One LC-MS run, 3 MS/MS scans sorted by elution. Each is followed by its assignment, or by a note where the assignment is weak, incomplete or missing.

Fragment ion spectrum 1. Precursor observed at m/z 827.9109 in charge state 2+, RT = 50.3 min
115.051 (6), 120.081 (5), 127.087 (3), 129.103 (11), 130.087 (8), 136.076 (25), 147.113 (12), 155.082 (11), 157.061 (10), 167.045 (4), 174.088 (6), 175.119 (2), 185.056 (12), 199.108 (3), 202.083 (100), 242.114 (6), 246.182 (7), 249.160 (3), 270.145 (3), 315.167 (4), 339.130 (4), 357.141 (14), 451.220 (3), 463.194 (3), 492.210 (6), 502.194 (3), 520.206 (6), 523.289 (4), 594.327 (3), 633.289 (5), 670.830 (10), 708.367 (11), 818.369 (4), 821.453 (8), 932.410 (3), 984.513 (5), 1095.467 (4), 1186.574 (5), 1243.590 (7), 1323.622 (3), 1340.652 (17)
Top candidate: SNIPGSDYINANYVK (99%)
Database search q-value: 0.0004; Order taken from the database: S1-N2, S6-D7, N12-Y13
Peak labels: 127.09: internal-PG-CO, 129.10: y1-H2O, 130.09: y1-NH3, 136.08: Y immonium, 147.11: y1, 155.08: internal-PG, 174.09: a2, 185.06: b2-NH3, 202.08: b2, 242.11: internal-PGS, 246.18: y2, 315.17: b3, 357.14: internal-PGSD, 463.19: internal-NANY, 520.21: internal-PGSDY, 523.29: y4, 594.33: y5, 633.29: internal-PGSDYI, 670.83: y12 2+, 708.37: y6, 821.45: y7, 984.51: y8, 1186.57: y10, 1243.59: y11, 1323.62: y12-NH3, 1340.65: y12

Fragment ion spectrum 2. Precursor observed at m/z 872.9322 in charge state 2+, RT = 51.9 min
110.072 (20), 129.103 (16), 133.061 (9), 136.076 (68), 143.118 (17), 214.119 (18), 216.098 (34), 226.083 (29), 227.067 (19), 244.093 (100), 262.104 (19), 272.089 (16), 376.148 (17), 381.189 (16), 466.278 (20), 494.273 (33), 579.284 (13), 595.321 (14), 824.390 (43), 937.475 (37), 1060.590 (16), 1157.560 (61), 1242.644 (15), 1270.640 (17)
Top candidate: VGSHITGGDIYGIVNEN (99%)
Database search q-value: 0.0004; Order taken from the database: V1-H4, G7-D9, Y11-G12
Peak labels: 110.07: H immonium, 129.10: a2, 133.06: y1, 136.08: Y immonium, 214.12: internal-VN, 216.10: internal-TGG, 244.09: y2-H2O, 262.10: y2, 376.15: y3, 381.19: b4, 466.28: a5, 494.27: b5, 579.28: b12 2+, 595.32: b6, 824.39: b9, 937.48: b10, 1157.56: b12, 1242.64: a13, 1270.64: b13

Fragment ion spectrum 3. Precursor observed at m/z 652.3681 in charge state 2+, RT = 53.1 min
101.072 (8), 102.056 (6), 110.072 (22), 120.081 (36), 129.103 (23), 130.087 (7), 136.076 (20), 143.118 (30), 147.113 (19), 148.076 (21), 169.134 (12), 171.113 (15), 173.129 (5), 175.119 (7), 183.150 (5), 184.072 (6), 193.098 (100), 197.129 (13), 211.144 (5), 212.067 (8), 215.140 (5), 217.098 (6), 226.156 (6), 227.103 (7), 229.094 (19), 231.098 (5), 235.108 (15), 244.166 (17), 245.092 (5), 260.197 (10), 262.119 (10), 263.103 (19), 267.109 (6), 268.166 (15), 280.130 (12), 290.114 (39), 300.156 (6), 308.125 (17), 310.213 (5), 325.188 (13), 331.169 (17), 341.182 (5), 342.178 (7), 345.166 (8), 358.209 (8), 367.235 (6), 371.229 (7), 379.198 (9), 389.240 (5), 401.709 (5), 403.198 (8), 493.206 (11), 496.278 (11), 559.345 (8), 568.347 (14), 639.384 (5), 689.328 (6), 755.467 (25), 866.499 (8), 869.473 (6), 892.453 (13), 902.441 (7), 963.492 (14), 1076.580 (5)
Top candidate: [+57.0215]-YSLQPVAVELK (70%)
Peak labels: 101.07: Q immonium, 102.06: E immonium, 129.10: y1-H2O, 130.09: y1-NH3, 136.08: Y immonium, 147.11: y1, 193.10: a1, 260.20: y2, 268.17: internal-PVA, 280.13: a2, 290.11: b2-H2O, 300.16: internal-AVE, 308.13: b2, 325.19: internal-QPV, 367.24: internal-PVAV, 371.23: y3-H2O, 389.24: y3, 403.20: b3-H2O, 496.28: internal-PVAVE, 559.35: y5, 755.47: y7, 866.50: y8-NH3

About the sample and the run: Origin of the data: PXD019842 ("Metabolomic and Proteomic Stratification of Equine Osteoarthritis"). Sample species: Equus caballus. Sample details: material: synovial fluid; extract: ProteoMiner depleted. For digestion, trypsin was used. The spectra were recorded on Q Exactive.